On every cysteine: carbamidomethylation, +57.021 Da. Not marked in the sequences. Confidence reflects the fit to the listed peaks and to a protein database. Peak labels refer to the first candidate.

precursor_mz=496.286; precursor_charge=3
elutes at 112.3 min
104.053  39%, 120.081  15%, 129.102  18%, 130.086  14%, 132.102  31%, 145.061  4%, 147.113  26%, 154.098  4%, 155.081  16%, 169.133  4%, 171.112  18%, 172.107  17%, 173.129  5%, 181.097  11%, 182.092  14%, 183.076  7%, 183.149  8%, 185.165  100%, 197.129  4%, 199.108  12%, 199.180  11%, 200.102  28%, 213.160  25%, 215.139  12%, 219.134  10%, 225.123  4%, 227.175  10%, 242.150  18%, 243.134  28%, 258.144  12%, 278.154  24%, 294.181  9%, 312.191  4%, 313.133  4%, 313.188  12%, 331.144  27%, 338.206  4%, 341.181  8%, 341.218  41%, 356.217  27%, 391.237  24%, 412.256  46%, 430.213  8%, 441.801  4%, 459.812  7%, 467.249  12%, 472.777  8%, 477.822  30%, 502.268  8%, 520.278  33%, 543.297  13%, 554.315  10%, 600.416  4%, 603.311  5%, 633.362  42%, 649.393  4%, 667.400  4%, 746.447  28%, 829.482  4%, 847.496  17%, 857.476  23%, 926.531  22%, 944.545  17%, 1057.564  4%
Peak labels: y1 +K (147.113) | y2 +M (278.154) | y3 +L (391.237) | y4 +E (520.278) | y5 +I (633.362) | y6 +L (746.447) | y7 +T (847.496) | y8 +P (944.545) | y8^2 (472.777) | b2 +VI (213.160) | b3 +Q (341.218) | b4 +A (412.256) | b5 +M (543.297) | y1-18 (129.102) | y1-17 (130.086) | y4-18 (502.268) | y7-18 (829.482) | y8-18 (926.531) | a2 (185.165) | int(PT-28) (171.112) | int(QA-28) (172.107) | int(PT-18) (181.097) | int(TL-18) (197.129) | int(PT) (199.108) | int(LI-28) (199.180) | int(QA) (200.102) | int(TL) (215.139) | int(IE-18) (225.123) | int(LI) (227.175) | int(IQ) (242.150) | int(IE) (243.134) | int(PTL-18) (294.181) | int(PTL) (312.191) | int(IQA) (313.188) | int(QAM) (331.144) | int(LIE-18) (338.206) | int(LIE) (356.217) | int(PTLIE) (554.315) | int(PTLIEL) (667.400) | imm M (104.053)
Top candidate: VIQAMPTLIELMK
Match probability: 0.99
Other possibilities: -
Matched intensity: 77%
Backbone bonds with an ion: 11 of 12
Protein match: Importin subunit beta-1 (KPNB1, Q14974)

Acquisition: The sample analysed here came from Homo sapiens. Experimental condition: material: cultured cells; fraction: HILIC fraction 5. Dissociation method: HCD.